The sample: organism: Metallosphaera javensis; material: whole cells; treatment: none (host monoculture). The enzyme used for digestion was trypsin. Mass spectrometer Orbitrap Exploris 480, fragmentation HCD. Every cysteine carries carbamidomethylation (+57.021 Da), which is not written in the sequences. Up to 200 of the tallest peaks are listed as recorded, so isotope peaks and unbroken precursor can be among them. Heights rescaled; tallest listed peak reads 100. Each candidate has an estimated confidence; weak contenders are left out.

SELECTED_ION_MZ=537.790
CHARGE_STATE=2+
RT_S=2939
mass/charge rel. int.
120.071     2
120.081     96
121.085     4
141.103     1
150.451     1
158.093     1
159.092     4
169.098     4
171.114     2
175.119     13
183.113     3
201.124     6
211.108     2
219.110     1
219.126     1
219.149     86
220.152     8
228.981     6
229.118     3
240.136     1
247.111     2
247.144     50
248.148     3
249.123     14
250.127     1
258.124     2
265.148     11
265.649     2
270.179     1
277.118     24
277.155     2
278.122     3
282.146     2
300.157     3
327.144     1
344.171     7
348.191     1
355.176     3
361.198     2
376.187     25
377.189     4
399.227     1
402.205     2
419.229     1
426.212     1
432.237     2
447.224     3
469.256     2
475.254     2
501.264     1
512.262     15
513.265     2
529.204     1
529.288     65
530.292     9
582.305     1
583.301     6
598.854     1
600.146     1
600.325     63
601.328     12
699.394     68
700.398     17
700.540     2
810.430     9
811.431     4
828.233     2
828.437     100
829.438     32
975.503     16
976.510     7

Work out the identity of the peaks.
y1 175.119
y2 361.198
y3 432.237
y4 529.288
y4++ 265.148
y5 600.325
y6 699.394
y7 828.437
y8 975.503
b2 247.144
b3 376.187
b4 475.254
y1-NH3 158.093
y2-NH3 344.171
y4-NH3 512.262
y5-NH3 583.301
y7-H2O 810.430
a2 219.149
a3 348.191
internal AP-CO 141.103
internal AP 169.098
internal VA 171.114
internal EV-CO 201.124
internal EV-H2O 211.108
internal EV 229.118
internal APA 240.136
internal FE-CO 249.123
internal AW 258.124
internal FE 277.118
internal EVA-H2O 282.146
internal EVA 300.157
internal PAW 355.176
internal APAW 426.212
internal FEVA 447.224
immonium F 120.081
immonium W 159.092
immonium F iso1 121.085
a2 iso1 220.152
b2 iso1 248.148
internal FE-CO iso1 250.127
y4++ iso1 265.649
internal FE iso1 278.122
b3 iso1 377.189
y4-NH3 iso1 513.265
y4 iso1 530.292
y5 iso1 601.328
y6 iso1 700.398
y7-H2O iso1 811.431
y7 iso1 829.438
y8 iso1 976.510

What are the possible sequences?
VFEVAPAWR
Certainty: very strong, 99%

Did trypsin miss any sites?
Zero missed sites.